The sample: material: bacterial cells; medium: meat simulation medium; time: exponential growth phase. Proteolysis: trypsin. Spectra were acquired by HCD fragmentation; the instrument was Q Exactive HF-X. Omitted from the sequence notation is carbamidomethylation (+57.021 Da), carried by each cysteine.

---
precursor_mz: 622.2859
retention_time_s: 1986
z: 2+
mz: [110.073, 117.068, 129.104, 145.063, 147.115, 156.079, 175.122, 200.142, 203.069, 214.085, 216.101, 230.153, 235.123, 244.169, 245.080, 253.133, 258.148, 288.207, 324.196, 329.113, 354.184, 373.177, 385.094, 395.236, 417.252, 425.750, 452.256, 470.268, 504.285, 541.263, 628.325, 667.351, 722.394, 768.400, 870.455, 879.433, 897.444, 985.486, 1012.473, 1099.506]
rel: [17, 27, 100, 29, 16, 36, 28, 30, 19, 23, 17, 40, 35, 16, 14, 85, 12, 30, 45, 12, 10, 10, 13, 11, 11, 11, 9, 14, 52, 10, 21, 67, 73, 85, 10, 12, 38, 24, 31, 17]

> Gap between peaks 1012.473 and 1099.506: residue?
The distance between the peaks is 87.033, which fits the residue mass of serine (S), 87.032.

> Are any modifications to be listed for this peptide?
No reportable modification.

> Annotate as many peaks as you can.
175.122,y1+ +R
288.207,y2+ +L
417.252,y3+ +E
504.285,y4+ +S
667.351,y5+ +Y
768.400,y6+ +T
897.444,y7+ +E
1012.473,y8+ +D
1099.506,y9+ +S
145.063,b2+ +GS
879.433,y7-H2O+
214.085,b3-H2O+
329.113,b4-H2O+
117.068,a2+

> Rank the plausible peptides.
GSSDETYSELR
Confidence: 0.99
Runners-up: -

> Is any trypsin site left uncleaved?
None were missed.

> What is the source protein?
Probable transcriptional regulatory protein BTBSAS_20171 (BTBSAS_20171, A0A2X0RQ60, Brochothrix thermosphacta), residues 73 to 83 (other genes whose proteins hold it: 1).

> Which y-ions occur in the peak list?
y1, y2, y3, y4, y5, y6, y7, y8 and y9.

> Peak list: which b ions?
b2.